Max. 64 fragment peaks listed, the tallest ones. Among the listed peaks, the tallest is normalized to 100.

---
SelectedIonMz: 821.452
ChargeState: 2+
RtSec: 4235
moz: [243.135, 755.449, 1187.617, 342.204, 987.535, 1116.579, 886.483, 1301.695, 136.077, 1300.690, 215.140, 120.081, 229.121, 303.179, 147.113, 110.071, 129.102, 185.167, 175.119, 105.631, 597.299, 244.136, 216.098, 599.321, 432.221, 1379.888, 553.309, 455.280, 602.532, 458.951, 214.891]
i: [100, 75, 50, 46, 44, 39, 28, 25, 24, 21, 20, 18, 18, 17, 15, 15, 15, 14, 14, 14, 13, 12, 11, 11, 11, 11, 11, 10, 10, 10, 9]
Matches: {"IEVLAETMPILEQR": 0.99}
Matched intensity: 69%
Bonds covered: 10 of 13
From protein: L-lactate dehydrogenase (cytochrome) (CYB2, P00175)
Residues: 465-478
Protein's organism: Saccharomyces cerevisiae
Observed mass: 1640.889 Da
Peptide ends: one end was not made by the enzyme
Residues the ladder does not order: I1-E2, P9-L11
Identified fragments: 175.119 -> y1, 215.140 -> a2, 229.121 -> int EV, 243.135 -> b2, 303.179 -> y2, 342.204 -> b3, 432.221 -> y3, 755.449 -> y6, 886.483 -> y7, 987.535 -> y8, 1116.579 -> y9, 1187.617 -> y10, 1300.690 -> y11, 1301.695 -> y11 13C

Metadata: Sampled organism(s): Saccharomyces cerevisiae. The digesting enzyme was trypsin. Fragmentation mode: HCD.